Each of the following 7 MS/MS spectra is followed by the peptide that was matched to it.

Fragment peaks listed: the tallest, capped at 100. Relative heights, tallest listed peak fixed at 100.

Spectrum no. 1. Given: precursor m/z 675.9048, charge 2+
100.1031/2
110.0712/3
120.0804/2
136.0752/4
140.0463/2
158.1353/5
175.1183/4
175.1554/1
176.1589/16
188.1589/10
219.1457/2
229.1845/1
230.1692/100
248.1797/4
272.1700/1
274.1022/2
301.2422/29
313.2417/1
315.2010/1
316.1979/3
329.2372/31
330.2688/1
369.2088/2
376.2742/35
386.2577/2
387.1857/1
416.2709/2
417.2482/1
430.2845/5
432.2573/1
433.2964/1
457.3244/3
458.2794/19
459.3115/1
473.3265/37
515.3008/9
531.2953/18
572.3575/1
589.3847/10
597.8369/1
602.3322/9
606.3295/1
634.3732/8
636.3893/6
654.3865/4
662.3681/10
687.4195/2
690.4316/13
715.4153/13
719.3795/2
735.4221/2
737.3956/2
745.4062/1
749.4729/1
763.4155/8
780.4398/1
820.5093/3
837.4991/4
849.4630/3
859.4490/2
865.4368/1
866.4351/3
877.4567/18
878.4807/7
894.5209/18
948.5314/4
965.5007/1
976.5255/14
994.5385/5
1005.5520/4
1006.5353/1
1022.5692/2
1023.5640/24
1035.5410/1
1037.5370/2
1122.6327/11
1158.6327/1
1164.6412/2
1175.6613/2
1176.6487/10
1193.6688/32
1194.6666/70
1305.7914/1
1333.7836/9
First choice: [TMT6plex]-VSDALYPK[TMT6plex] (0.99)
Modified residues: a TMT 6/10/11-plex tag on the N-terminus and a TMT 6/10/11-plex tag on K8 | Precursor mass error: -0.7 ppm | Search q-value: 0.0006 | Organism: Nematostella vectensis
Annotated peaks:
immonium Y	136.0752
cleaved tag	230.1692
int(SDA)	274.1022
a1	301.2422
b1	329.2372
y1	376.2742
int(SDAL)	387.1857
b2	416.2709
y2	473.3265
b3	531.2953
b4	602.3322
y3	636.3893
a5	687.4195
b5	715.4153
y4	749.4729
y5	820.5093
b6	878.4807
y7	1022.5692

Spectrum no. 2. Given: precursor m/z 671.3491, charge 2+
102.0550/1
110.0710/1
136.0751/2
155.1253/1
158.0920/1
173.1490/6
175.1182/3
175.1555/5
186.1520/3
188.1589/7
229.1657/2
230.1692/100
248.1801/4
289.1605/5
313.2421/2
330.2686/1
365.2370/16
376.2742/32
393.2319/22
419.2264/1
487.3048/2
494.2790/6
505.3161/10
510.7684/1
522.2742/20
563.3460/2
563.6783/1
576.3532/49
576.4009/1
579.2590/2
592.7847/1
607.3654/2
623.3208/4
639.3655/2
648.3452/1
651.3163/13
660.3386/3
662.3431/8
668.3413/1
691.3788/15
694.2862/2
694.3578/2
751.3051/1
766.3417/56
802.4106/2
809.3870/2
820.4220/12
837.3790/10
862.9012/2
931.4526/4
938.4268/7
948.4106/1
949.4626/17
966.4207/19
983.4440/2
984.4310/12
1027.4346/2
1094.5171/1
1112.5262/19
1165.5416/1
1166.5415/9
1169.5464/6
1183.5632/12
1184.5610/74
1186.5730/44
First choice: [TMT6plex]-YEEDAEK[TMT6plex] (0.99)
Modified residues: a TMT 6/10/11-plex tag on the N-terminus and a TMT 6/10/11-plex tag on K7 | Precursor mass error: -2.2 ppm | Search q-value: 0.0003 | Organism: Nematostella vectensis
Annotated peaks:
immonium E	102.0550
immonium Y	136.0751
cleaved tag	230.1692
a1	365.2370
y1	376.2742
b1	393.2319
y2-H2O	487.3048
a2	494.2790
y2	505.3161
b2	522.2742
y3	576.3532
a3	623.3208
b3	651.3163
precursor-H2O++	662.3431
y4	691.3788
b4	766.3417
y5-H2O	802.4106
a5	809.3870
y5	820.4220
b5	837.3790
y6-H2O	931.4526
a6	938.4268
b6-H2O	948.4106
y6	949.4626
b6	966.4207

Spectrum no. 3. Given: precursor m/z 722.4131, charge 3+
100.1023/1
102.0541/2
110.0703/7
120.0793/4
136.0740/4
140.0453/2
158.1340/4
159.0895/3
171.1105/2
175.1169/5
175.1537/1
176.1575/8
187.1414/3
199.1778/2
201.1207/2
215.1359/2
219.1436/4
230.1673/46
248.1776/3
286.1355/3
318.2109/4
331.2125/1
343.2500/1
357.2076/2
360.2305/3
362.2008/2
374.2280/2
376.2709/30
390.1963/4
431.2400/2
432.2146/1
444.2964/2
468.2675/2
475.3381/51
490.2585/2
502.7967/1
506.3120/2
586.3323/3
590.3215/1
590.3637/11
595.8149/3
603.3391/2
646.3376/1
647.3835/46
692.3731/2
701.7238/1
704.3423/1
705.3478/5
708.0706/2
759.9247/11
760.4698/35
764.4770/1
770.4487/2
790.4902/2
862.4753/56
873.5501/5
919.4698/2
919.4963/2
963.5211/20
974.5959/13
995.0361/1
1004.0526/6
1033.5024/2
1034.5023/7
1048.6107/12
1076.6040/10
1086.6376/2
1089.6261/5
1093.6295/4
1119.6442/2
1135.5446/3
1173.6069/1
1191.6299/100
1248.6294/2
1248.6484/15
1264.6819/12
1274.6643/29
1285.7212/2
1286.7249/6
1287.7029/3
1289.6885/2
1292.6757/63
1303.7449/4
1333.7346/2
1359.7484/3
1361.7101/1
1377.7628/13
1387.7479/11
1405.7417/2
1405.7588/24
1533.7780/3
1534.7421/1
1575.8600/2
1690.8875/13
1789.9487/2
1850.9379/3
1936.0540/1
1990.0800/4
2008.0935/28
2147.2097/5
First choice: [TMT6plex]-C[Carbamidomethyl]K[TMT6plex]DTIDTILGDVK[TMT6plex] (0.99)
Modified residues: a TMT 6/10/11-plex tag on the N-terminus, carbamidomethylation on C1, a TMT 6/10/11-plex tag on K2 and a TMT 6/10/11-plex tag on K13 | Precursor mass error: -9.6 ppm | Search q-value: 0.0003 | Organism: Nematostella vectensis
Annotated peaks:
int(LG)	171.1105
int(TI-CO)	187.1414
int(TI)	215.1359
cleaved tag	230.1673
int(LGD)	286.1355
a1	362.2008
b2++	374.2280
y1	376.2709
b1	390.1963
y2	475.3381
y3	590.3637
y4	647.3835
b9++	759.9247
y5	760.4698
b3	862.4753
y6	873.5501
b4	963.5211
y7	974.5959
a5	1048.6107
b5	1076.6040
y8	1089.6261
b6	1191.6299
a7	1264.6819
b7-H2O	1274.6643
y10-NH3	1286.7249
b7	1292.6757
y10	1303.7449
a8	1377.7628
b8-H2O	1387.7479
b8	1405.7588
b10	1575.8600
b11	1690.8875
b12	1789.9487

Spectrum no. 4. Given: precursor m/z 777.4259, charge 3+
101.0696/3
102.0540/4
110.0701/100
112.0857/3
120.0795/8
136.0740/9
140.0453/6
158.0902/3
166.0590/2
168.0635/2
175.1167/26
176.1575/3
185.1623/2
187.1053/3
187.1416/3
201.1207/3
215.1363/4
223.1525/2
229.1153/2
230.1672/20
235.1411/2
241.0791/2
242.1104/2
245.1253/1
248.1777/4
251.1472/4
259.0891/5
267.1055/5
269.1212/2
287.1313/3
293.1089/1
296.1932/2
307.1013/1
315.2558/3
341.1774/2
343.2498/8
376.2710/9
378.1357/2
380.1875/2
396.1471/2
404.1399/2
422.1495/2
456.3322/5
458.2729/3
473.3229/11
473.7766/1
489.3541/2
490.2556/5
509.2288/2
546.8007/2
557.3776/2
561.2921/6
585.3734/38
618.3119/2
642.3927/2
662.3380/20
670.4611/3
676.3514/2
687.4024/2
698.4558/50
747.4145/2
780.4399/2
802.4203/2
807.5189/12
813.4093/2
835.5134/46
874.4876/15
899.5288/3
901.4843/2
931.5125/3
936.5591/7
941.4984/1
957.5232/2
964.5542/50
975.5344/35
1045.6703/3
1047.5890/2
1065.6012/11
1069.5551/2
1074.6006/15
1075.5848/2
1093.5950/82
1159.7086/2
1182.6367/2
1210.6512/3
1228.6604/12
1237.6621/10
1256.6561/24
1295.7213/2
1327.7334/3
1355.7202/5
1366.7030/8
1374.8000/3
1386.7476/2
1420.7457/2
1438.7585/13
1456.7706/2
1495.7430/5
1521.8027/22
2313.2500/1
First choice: [TMT6plex]-ILELHEEYVTLVTASVER (0.99)
Modified residues: a TMT 6/10/11-plex tag on the N-terminus | Precursor mass error: -7.4 ppm | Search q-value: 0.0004 | Organism: Nematostella vectensis
Annotated peaks:
immonium E	102.0540
immonium H	110.0701
immonium R-NH3	112.0857
immonium Y	136.0740
y1-NH3	158.0902
y1	175.1167
int(SV)	187.1053
int(TL-CO)	187.1416
int(VT)	201.1207
int(TL)	215.1363
int(LH-CO)	223.1525
int(VE)	229.1153
cleaved tag	230.1672
int(EE-H2O)	241.0791
int(LH)	251.1472
int(EE)	259.0891
int(HE)	267.1055
y2-NH3	287.1313
int(EY)	293.1089
a1	315.2558
b1	343.2498
int(HEE-H2O)	378.1357
int(ELH)	380.1875
int(HEE)	396.1471
int(EEY-H2O)	404.1399
int(EEY)	422.1495
b2	456.3322
b6-H2O++	473.7766
y4	490.2556
int(ELHE)	509.2288
a3	557.3776
y5	561.2921
b3	585.3734
y6	662.3380
a4	670.4611
b4	698.4558
a5	807.5189
b5	835.5134
y8	874.4876
a6	936.5591
y9-H2O	957.5232
b6	964.5542
y9	975.5344
a7	1065.6012
y10	1074.6006
b7-H2O	1075.5848
b7	1093.5950
a8	1228.6604
y11	1237.6621
b8	1256.6561
a9	1327.7334
b9	1355.7202
y12	1366.7030
b10-H2O	1438.7585
b10	1456.7706
y13	1495.7430

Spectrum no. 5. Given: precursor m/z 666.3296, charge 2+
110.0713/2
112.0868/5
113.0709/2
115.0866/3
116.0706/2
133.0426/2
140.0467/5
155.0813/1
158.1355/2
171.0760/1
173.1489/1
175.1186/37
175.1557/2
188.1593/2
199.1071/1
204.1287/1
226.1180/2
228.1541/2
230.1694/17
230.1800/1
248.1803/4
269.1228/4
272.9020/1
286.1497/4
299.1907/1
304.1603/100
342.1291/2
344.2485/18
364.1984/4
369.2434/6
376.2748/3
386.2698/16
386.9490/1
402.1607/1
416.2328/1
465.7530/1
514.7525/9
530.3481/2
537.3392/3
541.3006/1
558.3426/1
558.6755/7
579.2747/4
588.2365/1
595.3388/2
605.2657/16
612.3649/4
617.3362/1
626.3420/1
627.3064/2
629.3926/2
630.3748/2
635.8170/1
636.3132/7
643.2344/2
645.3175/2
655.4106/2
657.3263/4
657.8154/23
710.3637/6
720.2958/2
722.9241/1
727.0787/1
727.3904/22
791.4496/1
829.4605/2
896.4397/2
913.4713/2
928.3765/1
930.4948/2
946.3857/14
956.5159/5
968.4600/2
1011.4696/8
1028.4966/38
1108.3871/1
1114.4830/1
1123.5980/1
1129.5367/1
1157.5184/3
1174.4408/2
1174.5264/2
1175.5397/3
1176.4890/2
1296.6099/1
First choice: [TMT6plex]-RPEDWDER (0.98)
Modified residues: a TMT 6/10/11-plex tag on the N-terminus | Precursor mass error: -1.7 ppm | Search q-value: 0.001 | Organism: Nematostella vectensis
Annotated peaks:
immonium R-NH3	112.0868
y1	175.1186
cleaved tag	230.1694
y2-H2O	286.1497
y2	304.1603
int(PED)	342.1291
b4++	364.1984
b1	386.2698
y3-NH3	402.1607
b6++	514.7525
b7++	579.2747
y4-NH3	588.2365
b3-NH3	595.3388
y4	605.2657
b3	612.3649
int(PEDWD)	643.2344
precursor-H2O++	657.3263
precursor-NH3++	657.8154
b4-NH3	710.3637
y5	720.2958
b4	727.3904
b5-NH3	896.4397
b5	913.4713
y7-H2O	928.3765
y7	946.3857
b6-NH3	1011.4696
b6	1028.4966

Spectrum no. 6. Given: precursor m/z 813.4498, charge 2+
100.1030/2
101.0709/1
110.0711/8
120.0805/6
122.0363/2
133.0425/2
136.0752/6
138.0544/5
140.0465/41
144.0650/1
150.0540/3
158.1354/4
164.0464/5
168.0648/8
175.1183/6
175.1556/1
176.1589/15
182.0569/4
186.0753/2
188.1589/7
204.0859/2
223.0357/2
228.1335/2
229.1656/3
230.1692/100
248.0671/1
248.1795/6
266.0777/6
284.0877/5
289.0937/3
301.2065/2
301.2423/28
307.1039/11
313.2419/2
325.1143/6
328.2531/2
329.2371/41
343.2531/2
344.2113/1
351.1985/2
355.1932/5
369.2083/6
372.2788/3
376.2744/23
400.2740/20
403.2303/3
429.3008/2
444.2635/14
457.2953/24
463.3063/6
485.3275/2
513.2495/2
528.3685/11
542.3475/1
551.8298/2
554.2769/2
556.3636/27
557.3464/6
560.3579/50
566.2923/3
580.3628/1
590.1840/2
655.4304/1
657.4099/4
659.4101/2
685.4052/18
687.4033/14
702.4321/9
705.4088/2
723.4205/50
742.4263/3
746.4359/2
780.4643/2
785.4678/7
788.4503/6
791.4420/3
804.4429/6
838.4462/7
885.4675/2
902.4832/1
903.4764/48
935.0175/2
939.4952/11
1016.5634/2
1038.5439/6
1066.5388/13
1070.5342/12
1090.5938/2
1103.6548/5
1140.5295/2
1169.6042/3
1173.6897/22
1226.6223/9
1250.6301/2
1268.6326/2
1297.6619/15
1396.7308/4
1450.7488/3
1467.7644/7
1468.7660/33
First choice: [TMT6plex]-VAGVMTDYPSK[TMT6plex] (0.99)
Modified residues: a TMT 6/10/11-plex tag on the N-terminus and a TMT 6/10/11-plex tag on K11 | Precursor mass error: -3.1 ppm | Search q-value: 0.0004
Annotated peaks:
immonium Y	136.0752
int(AGV)	228.1335
cleaved tag	230.1692
a1	301.2423
b1	329.2371
a2	372.2788
y1	376.2744
b2	400.2740
a3	429.3008
b3	457.2953
y2	463.3063
a4	528.3685
y3-H2O	542.3475
b4	556.3636
y3	560.3579
a5	659.4101
b5	687.4033
y4-H2O	705.4088
y4	723.4205
b6	788.4503
precursor-H2O++	804.4429
y5	838.4462
b7-H2O	885.4675
b7	903.4764
y6	939.4952
a8	1038.5439
b8	1066.5388
y7	1070.5342
y8	1169.6042
y9	1226.6223
b10	1250.6301
y10	1297.6619

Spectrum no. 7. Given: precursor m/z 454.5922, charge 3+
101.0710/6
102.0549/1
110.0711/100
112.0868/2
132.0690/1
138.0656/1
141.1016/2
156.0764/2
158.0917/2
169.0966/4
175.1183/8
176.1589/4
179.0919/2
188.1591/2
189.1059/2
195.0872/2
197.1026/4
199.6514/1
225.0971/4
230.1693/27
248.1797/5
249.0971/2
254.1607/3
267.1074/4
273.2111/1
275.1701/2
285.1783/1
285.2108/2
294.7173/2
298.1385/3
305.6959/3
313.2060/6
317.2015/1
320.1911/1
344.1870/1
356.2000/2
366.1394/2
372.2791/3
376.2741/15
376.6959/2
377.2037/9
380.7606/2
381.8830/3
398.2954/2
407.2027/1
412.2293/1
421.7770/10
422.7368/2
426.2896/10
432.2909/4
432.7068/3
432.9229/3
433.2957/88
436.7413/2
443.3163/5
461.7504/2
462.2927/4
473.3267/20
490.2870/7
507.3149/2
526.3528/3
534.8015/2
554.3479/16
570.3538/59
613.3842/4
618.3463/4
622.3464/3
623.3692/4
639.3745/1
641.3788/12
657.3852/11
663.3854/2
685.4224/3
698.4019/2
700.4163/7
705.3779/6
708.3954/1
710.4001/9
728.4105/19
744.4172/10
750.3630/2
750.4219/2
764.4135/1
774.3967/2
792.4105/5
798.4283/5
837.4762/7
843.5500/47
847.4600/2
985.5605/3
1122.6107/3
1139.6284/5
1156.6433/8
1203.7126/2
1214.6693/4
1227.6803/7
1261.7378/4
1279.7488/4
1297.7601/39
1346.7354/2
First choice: [TMT6plex]-M[Oxidation]LQSSHGK[TMT6plex] (0.99)
Modified residues: a TMT 6/10/11-plex tag on the N-terminus, oxidation on M1 and a TMT 6/10/11-plex tag on K8 | Precursor mass error: +0.7 ppm | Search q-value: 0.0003 | Organism: Nematostella vectensis
Annotated peaks:
immonium Q	101.0710
immonium H	110.0711
int(HG)	195.0872
int(SH-CO)	197.1026
int(SH)	225.0971
cleaved tag	230.1693
y4-H2O++	320.1911
y1	376.2741
b1	377.2037
b2-CH4SO	426.2896
y2	433.2957
y6++	436.7413
a2	462.2927
b2	490.2870
b3-CH4SO	554.3479
y3	570.3538
b3	618.3463
y4-H2O	639.3745
b4-CH4SO	641.3788
y4	657.3852
b4	705.3779
b5-CH4SO	728.4105
y5	744.4172
a5	764.4135
b5-H2O	774.3967
b5	792.4105
y7	985.5605

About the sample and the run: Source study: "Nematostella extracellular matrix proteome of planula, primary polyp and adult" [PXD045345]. Species: Nematostella vectensis. The enzyme used for digestion was trypsin. What were the spectra measured on? Q Exactive.